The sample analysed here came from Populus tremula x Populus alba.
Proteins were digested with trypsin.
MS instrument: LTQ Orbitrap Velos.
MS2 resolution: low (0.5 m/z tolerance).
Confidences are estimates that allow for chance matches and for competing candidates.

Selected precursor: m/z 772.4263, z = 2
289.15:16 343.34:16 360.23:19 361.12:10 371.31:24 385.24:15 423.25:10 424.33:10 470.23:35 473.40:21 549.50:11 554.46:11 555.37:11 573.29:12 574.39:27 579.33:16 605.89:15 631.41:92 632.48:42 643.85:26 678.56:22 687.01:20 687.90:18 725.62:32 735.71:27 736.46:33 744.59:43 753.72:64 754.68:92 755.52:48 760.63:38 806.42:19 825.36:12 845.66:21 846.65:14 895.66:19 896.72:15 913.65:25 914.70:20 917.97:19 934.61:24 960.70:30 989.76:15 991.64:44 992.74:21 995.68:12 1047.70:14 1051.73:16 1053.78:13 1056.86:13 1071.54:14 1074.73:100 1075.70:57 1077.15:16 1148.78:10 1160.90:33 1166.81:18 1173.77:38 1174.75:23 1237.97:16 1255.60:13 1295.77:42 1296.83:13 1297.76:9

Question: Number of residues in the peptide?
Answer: Residues: 16.

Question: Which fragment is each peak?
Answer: 289.15: y3 +GGR; 360.23: y4 +A; 473.40: y5 +L; 574.39: y6 +T; 631.41: y7 +G; 744.59: y8 +I; 845.66: y9 +T; 960.70: y10 +D; 1074.73: y11 +N; 1173.77: y12 +V; 371.31: b4; 470.23: b5 +V; 913.65: b9; 1071.54: b11 +GT; 895.66: b9-H2O; 1053.78: b11-H2O; 1166.81: b12-H2O; 343.34: a4 or y4-NH3; 632.48: y7 iso1; 846.65: y9 iso1; 1075.70: y11 iso1; 1174.75: y12 iso1

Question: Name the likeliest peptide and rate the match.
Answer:
1. VSALVNDTIGTLAGGR: 99%

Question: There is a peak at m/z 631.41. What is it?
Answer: The peak at m/z 631.41 is assigned to y7, which represents the last 7 residues (GTLAGGR), charge 1+.